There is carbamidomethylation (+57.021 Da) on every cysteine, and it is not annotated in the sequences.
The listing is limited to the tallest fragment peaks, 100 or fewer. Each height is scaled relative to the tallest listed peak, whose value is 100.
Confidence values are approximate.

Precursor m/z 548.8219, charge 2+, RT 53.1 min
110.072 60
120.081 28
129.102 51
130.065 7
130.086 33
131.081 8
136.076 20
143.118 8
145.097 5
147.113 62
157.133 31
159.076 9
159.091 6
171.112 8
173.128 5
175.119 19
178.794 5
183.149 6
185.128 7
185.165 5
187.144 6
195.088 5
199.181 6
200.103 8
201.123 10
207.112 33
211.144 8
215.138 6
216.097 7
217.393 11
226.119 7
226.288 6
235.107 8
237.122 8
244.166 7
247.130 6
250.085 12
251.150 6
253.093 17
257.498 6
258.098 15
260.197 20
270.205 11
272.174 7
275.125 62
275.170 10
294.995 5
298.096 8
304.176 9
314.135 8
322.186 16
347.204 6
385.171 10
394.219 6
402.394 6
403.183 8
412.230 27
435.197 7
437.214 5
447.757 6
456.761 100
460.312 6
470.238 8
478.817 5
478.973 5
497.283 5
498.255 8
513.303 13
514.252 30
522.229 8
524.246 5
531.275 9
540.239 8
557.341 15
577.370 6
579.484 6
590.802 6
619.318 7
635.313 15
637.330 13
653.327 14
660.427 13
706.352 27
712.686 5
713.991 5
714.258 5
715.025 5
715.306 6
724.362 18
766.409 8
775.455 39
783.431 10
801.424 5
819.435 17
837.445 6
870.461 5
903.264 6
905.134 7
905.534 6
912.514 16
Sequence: ALHDSLSIIK 0.99
Modified residues: none | Formula: C49H85N13O15 | Precursor mass error: +0.4 ppm | Matched intensity: 48% | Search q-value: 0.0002 | Protein match: T-complex protein 1 subunit alpha (A0A0F7SK06) | Protein positions: 399-408 | Organism: Phaffia rhodozyma | Observed mass: 1095.629 Da
Ions assigned:
* 456.761 = y8 2+
* 147.113 = y1
* 110.072 = immonium H
* 129.102 = y1-H2O
* 775.455 = y7
* 130.086 = y1-NH3
* 157.133 = a2
* 706.352 = b7-H2O
* 260.197 = y2
* 724.362 = b7
* 819.435 = b8-H2O
* 253.093 = int HD
* 912.514 = y8
* 322.186 = b3
* 637.330 = b6
* 660.427 = y6
* 513.303 = y9 2+
* 201.123 = int SL
* 304.176 = b3-H2O
* 403.183 = int DSLS
* 619.318 = b6-H2O
* 185.128 = b2
* 837.445 = b8
* 251.150 = int LH
* 447.757 = y8-H2O 2+
* 460.312 = y4
* 173.128 = int SL-CO
* 524.246 = b5
* 437.214 = b4

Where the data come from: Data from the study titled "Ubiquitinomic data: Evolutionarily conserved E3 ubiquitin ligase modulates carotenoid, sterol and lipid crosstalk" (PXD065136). Species: Phaffia rhodozyma. Sample details: strain: CBS 6938; genotype: wild type; material: cells; time: 12 h culture; extract: K-ε-GG ubiquitin remnant peptide enrichment. The protease here was trypsin. The instrument in this experiment was Q Exactive HF-X; ions were fragmented by HCD.